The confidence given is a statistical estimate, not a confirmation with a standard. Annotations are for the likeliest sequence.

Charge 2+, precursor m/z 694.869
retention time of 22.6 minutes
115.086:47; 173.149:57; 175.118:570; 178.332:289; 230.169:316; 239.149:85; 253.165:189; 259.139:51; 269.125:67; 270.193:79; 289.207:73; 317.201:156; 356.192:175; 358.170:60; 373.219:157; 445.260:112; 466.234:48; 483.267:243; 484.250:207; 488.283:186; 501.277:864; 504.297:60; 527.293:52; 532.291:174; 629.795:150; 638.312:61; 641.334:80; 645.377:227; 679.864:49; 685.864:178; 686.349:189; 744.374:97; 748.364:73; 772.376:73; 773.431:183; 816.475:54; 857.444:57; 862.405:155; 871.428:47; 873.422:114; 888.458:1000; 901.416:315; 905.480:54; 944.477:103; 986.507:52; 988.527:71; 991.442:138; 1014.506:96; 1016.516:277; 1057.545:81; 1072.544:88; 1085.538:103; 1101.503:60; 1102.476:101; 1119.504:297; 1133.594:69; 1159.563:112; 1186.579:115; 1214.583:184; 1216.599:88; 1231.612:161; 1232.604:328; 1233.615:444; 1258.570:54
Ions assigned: y1 = 175.12, intact tag = 230.17, y2-NH3 = 259.14, a1 = 289.21, b1 = 317.20, y3-NH3 = 356.19, y3 = 373.22, b2 = 445.26, y4-H2O = 483.27, y4-NH3 = 484.25, y4 = 501.28, a3 = 504.30, b3 = 532.29, b4 = 645.38, parent-H2O^2 = 685.86, parent-NH3^2 = 686.35, b5 = 773.43, y7 = 857.44, b6-NH3 = 871.43, b6 = 888.46, y8 = 944.48, a7 = 988.53, b7 = 1016.52, y9 = 1072.54
Match: (tmt)-SQSLQDQPTR
Confidence in the match: 0.99
Modifications: a TMT 6/10/11-plex tag on the N-terminus; Calculated mass: 1387.7258 Da; Share of listed intensity explained: 53%; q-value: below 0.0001; Order taken from the database: P8-T9

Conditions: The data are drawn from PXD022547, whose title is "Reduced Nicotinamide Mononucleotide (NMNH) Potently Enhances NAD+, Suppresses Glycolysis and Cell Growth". Organism(s): Homo sapiens. Recorded for this sample: material: cultured cells. Peptides were produced with trypsin as the protease. The instrument in this experiment was Orbitrap Fusion Lumos; ions were fragmented by HCD.